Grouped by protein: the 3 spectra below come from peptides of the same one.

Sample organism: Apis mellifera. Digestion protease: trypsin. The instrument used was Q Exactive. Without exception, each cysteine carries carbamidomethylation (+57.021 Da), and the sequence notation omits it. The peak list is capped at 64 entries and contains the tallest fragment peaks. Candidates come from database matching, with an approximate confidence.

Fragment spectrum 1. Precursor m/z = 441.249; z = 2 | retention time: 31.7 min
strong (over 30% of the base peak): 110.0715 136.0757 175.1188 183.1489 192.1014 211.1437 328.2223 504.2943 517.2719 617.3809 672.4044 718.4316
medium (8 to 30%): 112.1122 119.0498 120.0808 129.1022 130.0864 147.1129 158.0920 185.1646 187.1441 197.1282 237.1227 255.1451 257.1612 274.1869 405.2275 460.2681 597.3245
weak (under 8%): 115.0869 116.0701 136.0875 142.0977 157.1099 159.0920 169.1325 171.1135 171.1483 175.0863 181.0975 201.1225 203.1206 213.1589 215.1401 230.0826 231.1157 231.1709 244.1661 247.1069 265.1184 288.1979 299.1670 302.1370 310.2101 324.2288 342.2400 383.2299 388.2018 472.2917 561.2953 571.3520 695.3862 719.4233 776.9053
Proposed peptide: YTIVMVR [0.99]
What each peak is: 136.08 [imm(Y)] | 157.11 [y1-H2O+] | 158.09 [y1-NH3+] | 175.12 [y1+] | 237.12 [a2+] | 247.11 [b2-H2O+] | 257.16 [y2-NH3+] | 265.12 [b2+] | 274.19 [y2+] | 388.20 [y3-NH3+] | 405.23 [y3+] | 504.29 [y4+] | 617.38 [y5+] | 718.43 [y6+]

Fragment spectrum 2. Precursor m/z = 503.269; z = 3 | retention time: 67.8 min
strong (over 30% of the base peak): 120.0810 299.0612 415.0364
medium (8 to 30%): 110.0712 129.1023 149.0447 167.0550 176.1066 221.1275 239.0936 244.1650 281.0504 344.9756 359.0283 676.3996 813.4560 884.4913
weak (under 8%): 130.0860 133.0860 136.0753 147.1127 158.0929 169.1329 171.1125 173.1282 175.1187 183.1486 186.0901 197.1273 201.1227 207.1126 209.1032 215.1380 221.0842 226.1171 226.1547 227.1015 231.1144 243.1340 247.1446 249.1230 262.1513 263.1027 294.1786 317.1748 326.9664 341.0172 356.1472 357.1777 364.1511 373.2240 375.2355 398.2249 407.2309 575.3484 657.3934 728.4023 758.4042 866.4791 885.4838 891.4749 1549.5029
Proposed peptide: FTFDIAHTSLLSR [0.99]
What each peak is: 110.07 [imm(H)] | 120.08 [imm(F)] | 158.09 [y1-NH3+] | 175.12 [y1+] | 221.13 [a2+] | 231.11 [b2-H2O+] | 249.12 [b2+] | 262.15 [y2+] | 364.15 [TFD internal] | 375.24 [y3+] | 398.22 [y7-H2O++] | 407.23 [y7++] | 575.35 [y5+] | 676.40 [y6+] | 813.46 [y7+] | 866.48 [y8-H2O+] | 884.49 [y8+]

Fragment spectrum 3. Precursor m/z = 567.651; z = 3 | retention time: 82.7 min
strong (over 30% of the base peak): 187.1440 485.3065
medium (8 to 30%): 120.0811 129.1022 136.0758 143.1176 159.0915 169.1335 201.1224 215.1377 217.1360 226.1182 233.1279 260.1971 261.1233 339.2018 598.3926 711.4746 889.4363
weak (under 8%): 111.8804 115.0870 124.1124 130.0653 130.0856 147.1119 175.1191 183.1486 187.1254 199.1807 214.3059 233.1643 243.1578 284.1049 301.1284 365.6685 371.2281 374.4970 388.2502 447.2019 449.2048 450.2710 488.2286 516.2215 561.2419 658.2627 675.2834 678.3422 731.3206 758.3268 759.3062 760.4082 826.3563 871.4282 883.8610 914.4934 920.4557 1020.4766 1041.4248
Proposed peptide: TLPYWNNTIIPQLK [0.99]
What each peak is: 129.10 [y1-H2O+] | 130.09 [y1-NH3+] | 136.08 [imm(Y)] | 147.11 [y1+] | 159.09 [imm(W)] | 187.14 [a2+] | 215.14 [b2+] | 226.12 [PQ internal] | 233.13 [PY-CO internal] | 243.16 [y4++] | 260.20 [y2+] | 261.12 [PY internal] | 301.13 [WN internal] | 339.20 [IPQ internal] | 371.23 [y3-NH3+] | 388.25 [y3+] | 447.20 [PYW internal] | 485.31 [y4+] | 516.22 [WNNT internal] | 561.24 [PYWN internal] | 598.39 [y5+] | 675.28 [PYWNN internal] | 711.47 [y6+] | 889.44 [b7+]

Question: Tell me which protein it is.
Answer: Phosphoglycerate mutase (PGAM2, A0A7M7RBA5).

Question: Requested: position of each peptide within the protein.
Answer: YTIVMVR (4-10), FTFDIAHTSLLSR (50-62), TLPYWNNTIIPQLK (164-177).

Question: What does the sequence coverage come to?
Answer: 13% of the sequence (34 out of 254 residues).